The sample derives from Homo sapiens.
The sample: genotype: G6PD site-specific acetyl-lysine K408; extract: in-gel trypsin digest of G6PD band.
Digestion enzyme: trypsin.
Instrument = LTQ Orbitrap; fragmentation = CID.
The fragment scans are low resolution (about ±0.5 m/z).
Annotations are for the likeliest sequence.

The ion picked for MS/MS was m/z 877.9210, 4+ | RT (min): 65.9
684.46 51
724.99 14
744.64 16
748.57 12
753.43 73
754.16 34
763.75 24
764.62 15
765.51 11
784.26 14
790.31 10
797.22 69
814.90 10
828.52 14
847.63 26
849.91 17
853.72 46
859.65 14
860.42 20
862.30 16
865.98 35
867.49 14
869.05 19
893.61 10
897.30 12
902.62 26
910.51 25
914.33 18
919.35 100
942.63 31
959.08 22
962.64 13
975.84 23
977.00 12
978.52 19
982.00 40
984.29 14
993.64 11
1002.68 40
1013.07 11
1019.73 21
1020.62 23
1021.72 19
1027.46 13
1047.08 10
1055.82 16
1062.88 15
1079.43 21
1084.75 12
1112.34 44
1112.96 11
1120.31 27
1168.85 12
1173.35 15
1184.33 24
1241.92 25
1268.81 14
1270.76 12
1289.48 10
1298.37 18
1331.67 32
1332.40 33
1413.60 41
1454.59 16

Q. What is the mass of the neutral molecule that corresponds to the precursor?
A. 3507.655 Da, i.e. (m/z − 1.00728) × 4.

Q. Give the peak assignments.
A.
y_6: 684.46
y_14(2+): 753.43
y_15(2+) or b_9-18: 797.22
y_7: 847.63
y_16(2+): 853.72
y_24(3+): 865.98
b_18(2+): 902.62
b_10: 914.33
y_17(2+): 919.35
b_19(2+): 959.08
y_8: 962.64
y_18(2+): 975.84
b_20-18(2+): 993.64
b_20(2+): 1002.68
b_11: 1027.46
y_19(2+): 1062.88
y_20(2+): 1120.31
y_22(2+): 1184.33
y_23(2+): 1241.92
b_14: 1270.76
y_24(2+): 1298.37
b_27(2+): 1331.67
b_28(2+): 1413.60

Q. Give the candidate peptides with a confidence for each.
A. AEGSDVANAVLDGADC[Propionamide]IMLSGETAKGDYPLEAVR
Chance of being right: 85%
Alternatives: none found

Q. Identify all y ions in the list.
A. y6, y7, y8, y14, y16, y17, y18, y19, y20, y22, y23 and y24.

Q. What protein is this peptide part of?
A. Pyruvate kinase PKM (PKM, P14618), residues 343 to 376.

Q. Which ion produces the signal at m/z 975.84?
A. The peak at m/z 975.84 is y_18(2+): the last 18 residues (IMLSGETAKGDYPLEAVR), charge 2+.